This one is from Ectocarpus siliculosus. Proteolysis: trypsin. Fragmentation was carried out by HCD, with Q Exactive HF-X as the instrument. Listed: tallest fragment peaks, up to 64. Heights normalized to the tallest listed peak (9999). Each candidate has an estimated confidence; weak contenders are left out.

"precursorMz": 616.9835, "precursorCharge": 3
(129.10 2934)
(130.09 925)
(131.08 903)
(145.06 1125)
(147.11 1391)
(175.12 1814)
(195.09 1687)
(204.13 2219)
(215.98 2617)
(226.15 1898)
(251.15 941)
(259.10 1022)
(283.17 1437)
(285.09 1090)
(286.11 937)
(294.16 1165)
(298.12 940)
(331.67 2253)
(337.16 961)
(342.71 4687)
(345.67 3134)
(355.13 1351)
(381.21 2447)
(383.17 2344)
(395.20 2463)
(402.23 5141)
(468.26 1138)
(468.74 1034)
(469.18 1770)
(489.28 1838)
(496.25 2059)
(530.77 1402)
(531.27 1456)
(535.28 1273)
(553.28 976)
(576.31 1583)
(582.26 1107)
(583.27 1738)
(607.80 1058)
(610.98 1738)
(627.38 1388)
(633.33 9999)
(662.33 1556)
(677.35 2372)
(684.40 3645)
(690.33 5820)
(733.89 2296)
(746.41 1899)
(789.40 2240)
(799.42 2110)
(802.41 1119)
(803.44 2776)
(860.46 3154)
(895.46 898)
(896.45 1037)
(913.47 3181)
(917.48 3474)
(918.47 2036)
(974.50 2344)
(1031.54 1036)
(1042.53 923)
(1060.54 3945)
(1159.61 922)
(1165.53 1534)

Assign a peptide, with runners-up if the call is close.
SGTHLGHVFNDGPKPTGK (99%)

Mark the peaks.
y1-H2O 129.10, y1-NH3 130.09, b2 145.06, y1 147.11, internal GH 195.09, y2 204.13, internal PK 226.15, internal HL 251.15, internal GPK 283.17, internal GHV 294.16, y7(2+) 342.71, b7(2+) 345.67, b4 383.17, b8(2+) 395.20, y4 402.23, a5 468.26, b9(2+) 468.74, b5 496.25, y10(2+) 530.77, y10(2+) 13C 531.27, y15(3+) 535.28, b6 553.28, b11(2+) 583.27, prec-H2O(3+) 610.98, y6 627.38, a7 662.33, y13(2+) 677.35, y7 684.40, b7 690.33, y14(2+) 733.89, b8 789.40, y8 799.42, y15(2+) 802.41, y9-H2O 895.46, y9-NH3 896.45, y9 913.47, b9-H2O 918.47, y10-H2O 1042.53, y10 1060.54, y11 1159.61, b11 1165.53